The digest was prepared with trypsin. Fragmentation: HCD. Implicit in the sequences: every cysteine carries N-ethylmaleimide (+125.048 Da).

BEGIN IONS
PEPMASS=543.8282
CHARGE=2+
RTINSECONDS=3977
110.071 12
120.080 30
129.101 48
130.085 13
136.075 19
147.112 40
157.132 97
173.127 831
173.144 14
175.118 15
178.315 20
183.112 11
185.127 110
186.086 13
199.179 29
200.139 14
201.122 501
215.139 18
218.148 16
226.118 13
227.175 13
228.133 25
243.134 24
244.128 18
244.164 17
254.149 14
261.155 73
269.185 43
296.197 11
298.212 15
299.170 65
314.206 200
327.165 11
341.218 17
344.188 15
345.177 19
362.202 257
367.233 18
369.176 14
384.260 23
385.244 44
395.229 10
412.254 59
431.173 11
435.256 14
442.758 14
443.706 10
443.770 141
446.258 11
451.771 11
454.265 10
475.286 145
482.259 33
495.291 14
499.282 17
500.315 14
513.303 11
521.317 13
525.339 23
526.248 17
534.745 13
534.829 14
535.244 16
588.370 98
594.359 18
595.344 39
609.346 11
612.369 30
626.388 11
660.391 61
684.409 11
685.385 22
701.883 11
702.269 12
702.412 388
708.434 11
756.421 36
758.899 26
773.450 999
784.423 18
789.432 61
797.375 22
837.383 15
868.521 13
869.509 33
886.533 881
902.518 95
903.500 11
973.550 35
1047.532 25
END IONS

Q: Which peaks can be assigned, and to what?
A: 147.112 y1 | 261.155 y2 | 362.202 y3 | 475.286 y4 | 588.370 y5 | 702.412 y6 | 773.450 y7 | 886.533 y8 | 443.770 y8++ | 500.315 y9++ | 201.122 b2 | 314.206 b3 | 385.244 b4 | 499.282 b5 | 612.369 b6 | 129.101 y1-H2O | 130.085 y1-NH3 | 244.128 y2-NH3 | 344.188 y3-H2O | 345.177 y3-NH3 | 684.409 y6-H2O | 685.385 y6-NH3 | 756.421 y7-NH3 | 868.521 y8-H2O | 869.509 y8-NH3 | 435.256 y8-NH3++ | 183.112 b2-H2O | 296.197 b3-H2O | 367.233 b4-H2O | 482.259 b5-NH3 | 594.359 b6-H2O | 595.344 b6-NH3 | 708.434 b7-NH3 | 173.127 a2 | 157.132 internal-IA-CO | 185.127 internal-IA | 186.086 internal-AN | 199.179 internal-LI-CO | 200.139 internal-NL-CO | 215.139 internal-IT | 227.175 internal-LI | 228.133 internal-NL | 298.212 internal-LIA | 299.170 internal-IAN | 341.218 internal-NLI | 412.254 internal-LIAN

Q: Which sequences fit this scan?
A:
  SLIANLITNK (prob. 0.99)

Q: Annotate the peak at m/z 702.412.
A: m/z 702.412 represents y6, namely the last 6 residues (NLITNK), charge 1+.

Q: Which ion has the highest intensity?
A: The signal at m/z 773.450 corresponds to y7, namely the last 7 residues (ANLITNK), charge 1+.

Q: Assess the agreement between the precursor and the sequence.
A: m/z calculated: 543.8295. Resulting error: -2.4 ppm.